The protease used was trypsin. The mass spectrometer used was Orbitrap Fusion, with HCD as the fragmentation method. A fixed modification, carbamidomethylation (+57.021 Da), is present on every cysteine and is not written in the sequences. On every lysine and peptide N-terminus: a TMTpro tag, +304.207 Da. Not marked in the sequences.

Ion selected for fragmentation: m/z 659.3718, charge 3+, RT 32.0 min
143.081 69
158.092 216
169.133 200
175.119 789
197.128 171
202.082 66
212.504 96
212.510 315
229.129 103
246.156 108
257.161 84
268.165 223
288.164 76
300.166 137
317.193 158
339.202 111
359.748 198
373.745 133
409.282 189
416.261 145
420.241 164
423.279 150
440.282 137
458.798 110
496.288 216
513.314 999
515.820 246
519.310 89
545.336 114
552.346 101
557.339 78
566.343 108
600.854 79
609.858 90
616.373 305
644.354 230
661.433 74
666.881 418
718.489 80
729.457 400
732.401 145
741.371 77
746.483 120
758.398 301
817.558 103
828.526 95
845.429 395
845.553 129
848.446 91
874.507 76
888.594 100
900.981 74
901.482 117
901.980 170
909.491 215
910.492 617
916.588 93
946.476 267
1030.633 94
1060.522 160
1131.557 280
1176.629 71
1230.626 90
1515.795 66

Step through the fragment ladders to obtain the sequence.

The precursor appears at m/z 659.3718 with charge 3+; its neutral mass is 1975.094 Da.

y series, read from the C-terminus, starting from water plus a proton (19.018):
y1 175.119: +156.101 = R
y2 246.156: +71.037 = A
y3 317.193: +71.037 = A
y4 416.261: +99.068 = V
y5 513.314: +97.053 = P
y6 644.354: +131.040 = M
y7 758.398: +114.044 = N
y8 845.429: +87.031 = S
y9 946.476: +101.047 = T
y10 1060.522: +114.046 = N
y11 1131.557: +71.035 = A
y12 1230.626: +99.069 = V
y(n) 1515.795: +285.169 = residues not identified by this step
Interval from the last y ion to the full peptide (MH+): 460.31 = R with the terminal +304.21

From the N-terminus, the b series, with one proton (1.007) as its origin:
b(n) 746.483: +745.476 = residues not identified by this step
b(n) 845.553: +99.070 = V
b(n) 916.588: +71.035 = A
b(n) 1030.633: +114.045 = N

So far the sequence reads R[285.169]VANTSNMPVAAR, with masses in place of the unread parts.

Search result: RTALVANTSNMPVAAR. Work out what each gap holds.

- TAL: calculated 285.169, observed 285.169
Peptide mass: 1975.096 Da (calculated).

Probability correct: 99%
Ion assignments:
ion	m/z
y1 +R	175.119
y2 +A	246.156
y3 +A	317.193
y4 +V	416.261
y5 +P	513.314
y5++	257.161
y6 +M	644.354
y7 +N	758.398
y8 +S	845.429
y9 +T	946.476
y10 +N	1060.522
y11 +A	1131.557
y12 +V	1230.626
y15 +TAL	1515.795
b4	746.483
b4++	373.745
b5 +V	845.553
b5++	423.279
b6 +A	916.588
b6++	458.798
b7 +N	1030.633
b7++	515.820
b8++ +T	566.343
b9++ +S	609.858
b10++ +N	666.881
b11++ +M	732.401
y1-NH3	158.092
y2-NH3	229.129
y3-NH3	300.166
y5-NH3	496.288
y7-NH3	741.371
b2-NH3	545.336
b3-NH3	616.373
b4-NH3	729.457
b5-NH3	828.526
b8-H2O++	557.339
b9-H2O++	600.854
a4	718.489
a5	817.558
a6	888.594
int. AA	143.081
int. PV-CO	169.133
int. PV	197.128
int. SN	202.082
int. PVA	268.165
int. PVAA	339.202